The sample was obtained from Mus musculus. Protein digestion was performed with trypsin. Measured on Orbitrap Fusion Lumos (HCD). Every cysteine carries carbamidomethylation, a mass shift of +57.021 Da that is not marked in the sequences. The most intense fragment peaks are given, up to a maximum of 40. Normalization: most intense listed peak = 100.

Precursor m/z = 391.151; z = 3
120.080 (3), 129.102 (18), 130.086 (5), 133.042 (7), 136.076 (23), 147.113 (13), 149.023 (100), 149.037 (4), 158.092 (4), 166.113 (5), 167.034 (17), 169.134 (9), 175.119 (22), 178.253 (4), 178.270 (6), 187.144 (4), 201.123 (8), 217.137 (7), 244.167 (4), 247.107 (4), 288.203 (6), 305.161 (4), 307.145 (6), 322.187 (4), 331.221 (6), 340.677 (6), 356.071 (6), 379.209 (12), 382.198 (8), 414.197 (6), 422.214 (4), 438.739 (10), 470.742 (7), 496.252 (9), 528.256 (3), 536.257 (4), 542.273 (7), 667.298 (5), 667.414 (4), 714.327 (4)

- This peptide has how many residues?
  Residue count: 9.

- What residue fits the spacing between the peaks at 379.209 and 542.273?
  The gap comes to 163.064. The residue that fits is tyrosine (Y), residue mass 163.063.

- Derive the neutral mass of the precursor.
  Result 1170.431 Da; calc: (m/z − 1.00728) × 3.

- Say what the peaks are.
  {"175.119": "y1 +R", "322.187": "y2 +F", "379.209": "y3 +G", "542.273": "y4 +Y", "714.327": "y6 +GD", "158.092": "y1-NH3", "305.161": "y2-NH3", "133.042": "a1", "120.080": "imm(F)", "136.076": "imm(Y)"}

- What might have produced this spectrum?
  CCHGDYGFR 99%

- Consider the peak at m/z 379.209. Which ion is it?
  Peak at m/z 379.209, assigned y3: the last 3 residues (GFR), charge 1+.

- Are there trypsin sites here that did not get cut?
  It has none.

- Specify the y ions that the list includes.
  y1, y2, y3, y4 and y6.